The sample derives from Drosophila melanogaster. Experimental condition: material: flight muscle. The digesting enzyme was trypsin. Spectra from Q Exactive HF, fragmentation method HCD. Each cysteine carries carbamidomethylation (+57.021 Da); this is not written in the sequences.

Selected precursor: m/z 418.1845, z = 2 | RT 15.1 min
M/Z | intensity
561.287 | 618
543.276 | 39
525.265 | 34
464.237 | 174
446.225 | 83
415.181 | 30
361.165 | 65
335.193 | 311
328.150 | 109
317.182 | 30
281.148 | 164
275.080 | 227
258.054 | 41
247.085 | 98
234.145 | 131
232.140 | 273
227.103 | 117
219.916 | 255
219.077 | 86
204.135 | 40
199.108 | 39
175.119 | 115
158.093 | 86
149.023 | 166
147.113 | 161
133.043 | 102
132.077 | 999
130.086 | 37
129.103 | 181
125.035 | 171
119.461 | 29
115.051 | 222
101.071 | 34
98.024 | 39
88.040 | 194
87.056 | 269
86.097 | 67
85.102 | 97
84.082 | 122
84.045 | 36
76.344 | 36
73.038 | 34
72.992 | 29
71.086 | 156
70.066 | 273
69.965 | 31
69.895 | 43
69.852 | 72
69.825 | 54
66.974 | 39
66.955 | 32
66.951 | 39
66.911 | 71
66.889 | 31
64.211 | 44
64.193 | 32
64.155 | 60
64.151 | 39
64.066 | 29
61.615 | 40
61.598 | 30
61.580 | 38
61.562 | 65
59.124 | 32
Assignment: NCPETSK (0.99)
Formula: C32H54N10O14S
Share of listed intensity explained: 44%
Protein match: CCHC-type zinc finger nucleic acid binding protein (CNBP, Q8T8R1)
Protein positions: 137-143
Protein's organism: Drosophila melanogaster
Measured neutral mass: 834.354 Da
Order not fixed by the main ion series: none
Peak identities: 70.07 -> immonium P, 84.05 -> immonium E-H2O, 84.08 -> immonium K-NH3, 87.06 -> a1, 129.10 -> y1-H2O, 130.09 -> y1-NH3, 133.04 -> immonium C(cam), 147.11 -> y1, 234.15 -> y2, 247.09 -> a2, 258.05 -> b2-NH3, 275.08 -> b2, 281.15 -> y5²⁺, 317.18 -> y3-H2O, 328.15 -> int. PET, 335.19 -> y3, 361.17 -> y6²⁺, 415.18 -> int. PETS, 446.23 -> y4-H2O, 464.24 -> y4, 543.28 -> y5-H2O, 561.29 -> y5